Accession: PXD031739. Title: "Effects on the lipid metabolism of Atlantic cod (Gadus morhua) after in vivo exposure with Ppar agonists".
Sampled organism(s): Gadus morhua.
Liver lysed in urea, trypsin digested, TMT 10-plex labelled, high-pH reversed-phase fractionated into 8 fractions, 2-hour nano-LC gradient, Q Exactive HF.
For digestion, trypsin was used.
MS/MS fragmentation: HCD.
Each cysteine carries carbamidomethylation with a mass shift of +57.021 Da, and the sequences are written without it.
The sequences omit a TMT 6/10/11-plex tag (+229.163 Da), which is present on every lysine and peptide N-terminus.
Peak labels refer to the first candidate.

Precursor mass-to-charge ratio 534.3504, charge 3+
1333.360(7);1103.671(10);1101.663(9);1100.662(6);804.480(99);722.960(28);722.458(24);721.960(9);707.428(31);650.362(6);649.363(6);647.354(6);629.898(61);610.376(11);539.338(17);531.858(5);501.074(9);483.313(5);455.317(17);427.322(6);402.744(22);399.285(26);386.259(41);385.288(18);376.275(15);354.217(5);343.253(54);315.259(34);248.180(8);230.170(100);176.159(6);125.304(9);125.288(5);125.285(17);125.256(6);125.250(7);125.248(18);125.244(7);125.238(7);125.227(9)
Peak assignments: 230.170 = cleaved tag, 315.259 = a1, 343.253 = b1, 354.217 = y4++, 376.275 = y1, 399.285 = b3++, 402.744 = y5++, 427.322 = int PK-CO, 455.317 = int PK, 531.858 = b6++, 539.338 = y2, 610.376 = y3, 629.898 = y7++, 707.428 = y4, 804.480 = y5
Candidate: LPKPPAYK
Certainty: almost certain
Could also be: none
PTMs: only the fixed ones; Backbone bonds with an ion: 6 of 7; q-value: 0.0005